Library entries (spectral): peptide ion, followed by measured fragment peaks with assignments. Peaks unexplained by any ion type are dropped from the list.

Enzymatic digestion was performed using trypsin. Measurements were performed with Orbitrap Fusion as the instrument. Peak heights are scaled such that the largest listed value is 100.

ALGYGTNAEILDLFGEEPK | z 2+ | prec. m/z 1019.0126
- 157.133=20 [a2]
- 185.128=22 [b2]
- 186.086=4 [internal NA]
- 193.096=14 [internal GY-CO]
- 221.091=5 [internal GY]
- 226.156=7 [y2-H2O]
- 242.149=40 [b3]
- 244.165=48 [y2]
- 278.113=7 [internal GYG]
- 355.197=25 [y3-H2O]
- 373.208=11 [y3]
- 545.270=15 [b6-H2O]
- 559.271=51 [y5]
- 659.311=7 [b7-H2O]
- 677.325=5 [b7]
- 706.341=38 [y6]
- 730.350=12 [b8-H2O]
- 748.359=8 [b8]
- 807.906=6 [y15-H2O^2]
- 819.425=36 [y7]
- 859.389=8 [b9-H2O]
- 877.406=9 [b9]
- 889.442=6 [y16-H2O^2]
- 934.450=61 [y8]
- 973.470=8 [b10-NH3]
- 990.481=10 [b10]
- 1010.016=11 [precursor-H2O^2]
- 1010.503=15 [precursor-NH3^2]
- 1047.534=100 [y9]
- 1160.618=77 [y10]
- 1271.650=6 [y11-H2O]
- 1289.660=81 [y11]
- 1360.694=38 [y12]
- 1474.732=41 [y13]
- 1614.785=8 [y15-H2O]
- 1632.800=36 [y15]
P(correct): 99%

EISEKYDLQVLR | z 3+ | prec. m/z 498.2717
- 136.075=85 [immonium Y]
- 158.092=4 [y1-NH3]
- 175.119=36 [y1]
- 183.113=5 [internal IS-H2O]
- 189.087=9 [internal SE-CO]
- 199.071=6 [internal SE-H2O]
- 201.123=5 [internal IS]
- 215.139=71 [a2]
- 217.082=11 [internal SE]
- 225.123=10 [b2-H2O]
- 242.150=4 [internal LQ]
- 243.134=6 [b2]
- 271.177=7 [y2-NH3]
- 279.098=3 [internal YD]
- 288.203=39 [y2]
- 312.153=8 [b3-H2O]
- 327.166=4 [internal SEK-H2O]
- 345.177=5 [internal SEK]
- 387.272=100 [y3]
- 407.193=11 [internal KYD]
- 424.194=4 [b7-H2O^2]
- 508.244=10 [internal SEKY]
- 509.291=14 [y8-NH3^2]
- 515.331=89 [y4]
- 517.804=47 [y8^2]
- 520.274=6 [internal KYDL]
- 536.236=4 [internal EKYD]
- 573.320=7 [y9-H2O^2]
- 582.326=6 [y9^2]
- 611.389=4 [y5-NH3]
- 616.837=8 [y10-H2O^2]
- 617.330=19 [y10-NH3^2]
- 625.841=96 [y10^2]
- 628.415=31 [y5]
- 682.382=5 [y11^2]
- 726.414=6 [y6-NH3]
- 732.358=7 [b6-H2O]
- 743.441=40 [y6]
- 847.382=90 [b7-H2O]
- 889.478=8 [y7-NH3]
- 906.503=64 [y7]
- 960.466=11 [b8-H2O]
- 1034.598=10 [y8]
- 1088.523=3 [b9-H2O]
P(correct): 99%

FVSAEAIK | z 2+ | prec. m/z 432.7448
- 102.055=1 [immonium E]
- 120.081=93 [immonium F]
- 129.102=6 [y1-H2O]
- 130.086=4 [y1-NH3]
- 131.081=2 [internal SA-CO]
- 147.113=8 [y1]
- 157.133=4 [internal AI-CO]
- 159.076=6 [internal SA]
- 173.092=3 [internal AE-CO]
- 185.128=2 [internal AI]
- 201.087=5 [internal AE]
- 219.149=100 [a2]
- 242.186=1 [y2-H2O]
- 247.144=14 [b2]
- 258.145=1 [internal VSA]
- 260.197=11 [y2]
- 272.124=3 [internal AEA]
- 288.119=11 [internal SAE]
- 314.170=1 [internal EAI]
- 331.234=10 [y3]
- 334.176=1 [b3]
- 359.156=37 [internal SAEA]
- 423.740=1 [precursor-H2O^2]
- 442.265=1 [y4-H2O]
- 460.277=5 [y4]
- 531.314=6 [y5]
- 600.335=2 [y6-H2O]
- 618.346=97 [y6]
- 699.403=2 [y7-H2O]
- 717.414=13 [y7]
P(correct): 99%

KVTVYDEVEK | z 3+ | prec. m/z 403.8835
- 129.102=33 [y1-H2O]
- 130.086=17 [y1-NH3]
- 136.075=100 [immonium Y]
- 147.112=24 [y1]
- 173.128=5 [internal VT-CO]
- 183.112=5 [internal VT-H2O]
- 200.175=6 [a2]
- 201.123=9 [internal VT]
- 210.160=2 [b2-H2O]
- 211.107=2 [internal EV-H2O]
- 211.144=2 [b2-NH3]
- 217.081=5 [internal DE-CO]
- 228.170=7 [b2]
- 229.118=5 [internal EV]
- 245.076=16 [internal DE]
- 251.102=2 [internal YD-CO]
- 258.144=22 [y2-H2O]
- 276.155=18 [y2]
- 279.097=8 [internal YD]
- 301.223=1 [a3]
- 311.207=4 [b3-H2O]
- 312.194=2 [b3-NH3]
- 329.218=10 [b3]
- 344.145=6 [internal DEV]
- 375.223=17 [y3]
- 391.683=2 [y6^2]
- 400.291=13 [a4]
- 408.139=4 [internal YDE]
- 410.275=6 [b4-H2O]
- 411.263=2 [b4-NH3]
- 428.286=38 [b4]
- 473.188=2 [internal DEVE]
- 486.255=13 [y4-H2O]
- 504.266=17 [y4]
- 507.208=2 [internal VYDE]
- 591.348=3 [b5]
- 601.284=4 [y5-H2O]
- 602.271=2 [y5-NH3]
- 619.292=39 [y5]
- 706.373=4 [b6]
- 764.344=3 [y6-H2O]
- 782.354=10 [y6]
P(correct): 99%